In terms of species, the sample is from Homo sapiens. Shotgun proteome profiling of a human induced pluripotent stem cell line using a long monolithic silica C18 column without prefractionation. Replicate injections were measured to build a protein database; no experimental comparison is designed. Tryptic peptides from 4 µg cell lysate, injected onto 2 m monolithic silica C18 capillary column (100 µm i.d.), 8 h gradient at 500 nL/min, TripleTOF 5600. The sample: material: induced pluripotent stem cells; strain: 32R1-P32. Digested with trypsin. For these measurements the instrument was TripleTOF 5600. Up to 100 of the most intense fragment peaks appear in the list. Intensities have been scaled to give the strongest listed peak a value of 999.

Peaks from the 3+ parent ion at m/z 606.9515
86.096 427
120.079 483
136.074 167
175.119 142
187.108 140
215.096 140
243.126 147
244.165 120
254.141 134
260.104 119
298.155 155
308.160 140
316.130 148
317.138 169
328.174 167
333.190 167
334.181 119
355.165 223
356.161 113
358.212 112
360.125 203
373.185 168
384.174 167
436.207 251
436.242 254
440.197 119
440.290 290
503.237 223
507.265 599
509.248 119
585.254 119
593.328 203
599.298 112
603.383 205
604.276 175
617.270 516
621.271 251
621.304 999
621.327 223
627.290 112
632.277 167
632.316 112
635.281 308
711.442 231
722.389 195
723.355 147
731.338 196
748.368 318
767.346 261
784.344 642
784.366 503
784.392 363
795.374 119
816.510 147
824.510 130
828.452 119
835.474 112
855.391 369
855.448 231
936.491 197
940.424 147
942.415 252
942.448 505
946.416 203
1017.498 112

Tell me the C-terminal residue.
R (arginine).

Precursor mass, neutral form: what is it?
1817.833 Da. Working: subtract the proton mass 1.00728 from the m/z, then multiply by 3.

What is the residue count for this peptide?
A total of 15 residues.

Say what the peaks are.
y_1 175.119, y_4 507.265, y_4²⁺ 254.141, y_5 621.304, y_6 784.366, y_7 855.391, y_8 942.448, b_2 260.104, b_3 373.185, b_5 635.281, b_6 748.368, y_5-NH3 604.276, y_6-NH3 767.346, y_6-NH3²⁺ 384.174, b_3-NH3 356.161, b_4-NH3 503.237, b_5-H2O 617.270, b_6-NH3 731.338, b_8-H2O 946.416, L/I immonium 86.096, F immonium 120.079, Y immonium 136.074

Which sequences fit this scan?
QMLFDLESAYNAFNR [99%]

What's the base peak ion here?
At m/z 621.304 the ion is y_5, which denotes the last 5 residues (NAFNR), charge 1+.